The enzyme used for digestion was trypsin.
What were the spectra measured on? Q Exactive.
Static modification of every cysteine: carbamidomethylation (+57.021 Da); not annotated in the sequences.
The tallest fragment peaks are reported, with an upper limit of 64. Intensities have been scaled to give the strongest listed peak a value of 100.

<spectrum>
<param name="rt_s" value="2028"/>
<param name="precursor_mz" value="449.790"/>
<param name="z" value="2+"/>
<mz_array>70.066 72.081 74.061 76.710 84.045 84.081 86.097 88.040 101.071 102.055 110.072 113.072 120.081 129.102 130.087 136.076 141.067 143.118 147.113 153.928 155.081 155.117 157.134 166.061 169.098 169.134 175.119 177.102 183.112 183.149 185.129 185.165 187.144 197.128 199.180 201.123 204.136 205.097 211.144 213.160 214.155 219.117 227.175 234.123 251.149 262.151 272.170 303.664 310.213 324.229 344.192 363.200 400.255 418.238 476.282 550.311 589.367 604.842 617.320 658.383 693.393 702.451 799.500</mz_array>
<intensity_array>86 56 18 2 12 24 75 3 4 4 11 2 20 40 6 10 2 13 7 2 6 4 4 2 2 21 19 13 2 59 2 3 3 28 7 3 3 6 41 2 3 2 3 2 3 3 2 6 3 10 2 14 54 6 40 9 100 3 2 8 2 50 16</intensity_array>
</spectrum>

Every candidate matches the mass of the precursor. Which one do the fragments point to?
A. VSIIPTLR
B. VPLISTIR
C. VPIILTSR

Option C, VPIILTSR. The b and y ion matches total 3 for A, 8 for B and 10 for C.

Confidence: 99%
Labelled peaks:
70.066: P immonium
72.081: V immonium
74.061: T immonium
86.097: L/I immonium
169.134: a2
175.119: y1
183.149: PI-CO internal
197.128: b2
199.180: II-CO internal
211.144: PI internal
227.175: II internal
262.151: y2
310.213: b3
324.229: PII internal
363.200: y3
400.255: y7²⁺
476.282: y4
589.367: y5
702.451: y6
799.500: y7